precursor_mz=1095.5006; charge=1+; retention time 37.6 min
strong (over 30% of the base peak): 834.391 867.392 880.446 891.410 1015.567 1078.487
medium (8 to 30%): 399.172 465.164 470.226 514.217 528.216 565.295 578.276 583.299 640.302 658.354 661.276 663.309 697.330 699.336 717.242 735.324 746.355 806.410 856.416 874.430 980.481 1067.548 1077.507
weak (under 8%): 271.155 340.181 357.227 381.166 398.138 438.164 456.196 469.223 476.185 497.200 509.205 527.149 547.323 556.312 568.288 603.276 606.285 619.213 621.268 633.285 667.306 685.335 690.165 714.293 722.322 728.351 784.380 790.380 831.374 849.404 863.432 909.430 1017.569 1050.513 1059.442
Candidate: DIPELEHGW
P(correct): 0.99
Precursor error: -9.1 ppm; Cleavages seen: 6 of 8; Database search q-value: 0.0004; Protein match: Complement factor H (CFH, P08603); Protein positions: 693-701; Organism: Homo sapiens; Observed mass: 1094.493 Da; Order not fixed by the main ion series: P3-L5
Assigned peaks:
  867.392 y7
  834.391 b7
  1078.487 prec-NH3
  891.410 b8
  399.172 y3
  980.481 y8
  1077.507 prec-H2O
  528.216 y4
  697.330 b6
  663.309 int. PELEHG
  340.181 int. IPE
  606.285 int. PELEH
  568.288 b5
  469.223 int. PELE
  381.166 y3-H2O

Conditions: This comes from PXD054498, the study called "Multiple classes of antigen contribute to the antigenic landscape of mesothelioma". Species of origin: Homo sapiens. The sample: material: pleural effusion cells; clinical group: epithelioid malignant pleural mesothelioma; extract: HLA class I peptides (W6/32 immunoprecipitation). These peptides were analyzed without prior protease digestion. Analysis was carried out on Bruker Daltonics timsTOF series.